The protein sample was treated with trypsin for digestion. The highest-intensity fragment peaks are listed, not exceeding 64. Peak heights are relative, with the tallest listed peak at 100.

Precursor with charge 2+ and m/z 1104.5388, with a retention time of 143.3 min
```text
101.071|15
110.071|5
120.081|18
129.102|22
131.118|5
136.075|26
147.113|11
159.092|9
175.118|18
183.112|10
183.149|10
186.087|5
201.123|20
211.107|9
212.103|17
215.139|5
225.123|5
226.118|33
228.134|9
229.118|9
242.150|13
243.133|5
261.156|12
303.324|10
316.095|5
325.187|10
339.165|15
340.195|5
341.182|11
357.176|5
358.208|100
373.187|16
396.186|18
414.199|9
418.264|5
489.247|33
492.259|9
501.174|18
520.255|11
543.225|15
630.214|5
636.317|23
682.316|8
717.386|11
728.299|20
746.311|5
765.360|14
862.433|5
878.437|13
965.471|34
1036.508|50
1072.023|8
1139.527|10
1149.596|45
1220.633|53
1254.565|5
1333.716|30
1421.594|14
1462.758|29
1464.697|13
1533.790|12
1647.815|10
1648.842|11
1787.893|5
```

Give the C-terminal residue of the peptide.
Lysine, K.

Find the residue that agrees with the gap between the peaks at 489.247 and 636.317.
gap=147.070; residue=phenylalanine (F); residue mass=147.068

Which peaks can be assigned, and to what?
147.113 = y1 +K, 261.156 = y2 +N, 358.208 = y3 +P, 489.247 = y4 +M, 636.317 = y5 +F, 765.360 = y6 +E, 878.437 = y7 +L, 965.471 = y8 +S, 1036.508 = y9 +A, 1149.596 = y10 +L, 1220.633 = y11 +A, 1333.716 = y12 +L, 1462.758 = y13 +E, 1533.790 = y14 +A, 229.118 = b2 +EV, 357.176 = b3 +Q, 414.199 = b4 +G, 746.311 = b7 +M[+15.9949]NA, 129.102 = y1-H2O, 340.195 = y3-H2O, 341.182 = y3-NH3, 1787.893 = y17-CH4SO, 211.107 = b2-H2O, 339.165 = b3-H2O, 396.186 = b4-H2O, 543.225 = b5-H2O, 682.316 = b7-CH4SO, 728.299 = b7-H2O, 201.123 = a2, 186.087 = int(QG), 212.103 = int(PN), 215.139 = int(EL-CO), 225.123 = int(EL-H2O), 228.134 = int(VQ), 243.133 = int(EL), 101.071 = imm Q, 120.081 = imm F

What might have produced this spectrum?
EVQGM[+15.9949]NAELALASLEFMPNK 0.99